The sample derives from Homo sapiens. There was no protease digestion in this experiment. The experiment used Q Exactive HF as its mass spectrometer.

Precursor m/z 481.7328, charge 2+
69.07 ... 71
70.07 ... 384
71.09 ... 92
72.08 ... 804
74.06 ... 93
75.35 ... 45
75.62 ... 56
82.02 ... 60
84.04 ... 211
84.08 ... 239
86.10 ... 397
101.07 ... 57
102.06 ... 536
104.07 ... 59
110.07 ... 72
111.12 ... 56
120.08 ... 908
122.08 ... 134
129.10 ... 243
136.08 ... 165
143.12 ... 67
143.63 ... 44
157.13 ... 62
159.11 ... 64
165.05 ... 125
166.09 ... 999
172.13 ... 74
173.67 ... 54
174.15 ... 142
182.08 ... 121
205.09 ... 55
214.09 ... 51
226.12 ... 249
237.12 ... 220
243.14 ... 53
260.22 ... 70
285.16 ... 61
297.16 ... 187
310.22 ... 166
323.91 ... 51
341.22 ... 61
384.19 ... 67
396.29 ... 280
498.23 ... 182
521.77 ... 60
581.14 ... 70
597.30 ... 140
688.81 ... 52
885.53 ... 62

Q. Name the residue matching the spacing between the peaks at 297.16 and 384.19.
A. Here the gap is 87.03, a match for serine (S) with its residue mass of 87.03.

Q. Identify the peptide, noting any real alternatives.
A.
1. PQASNVEAF (0.99)

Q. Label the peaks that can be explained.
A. immonium P at 70.07, immonium V at 72.08, immonium E-H2O at 84.04, immonium Q at 101.07, immonium E at 102.06, immonium F at 120.08, y(1) at 166.09, b(2) at 226.12, y(2) at 237.12, b(3) at 297.16, b(4) at 384.19, b(5) at 498.23, b(6) at 597.30

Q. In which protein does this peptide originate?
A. Serine/threonine-protein kinase SIK2 (SIK2, Q9H0K1), residues 391 to 399.

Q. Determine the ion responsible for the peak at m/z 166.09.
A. At m/z 166.09 the ion is y(1), which denotes the last residue (F), charge 1+.

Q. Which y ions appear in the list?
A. y1 and y2.

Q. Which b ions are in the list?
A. b2, b3, b4, b5 and b6.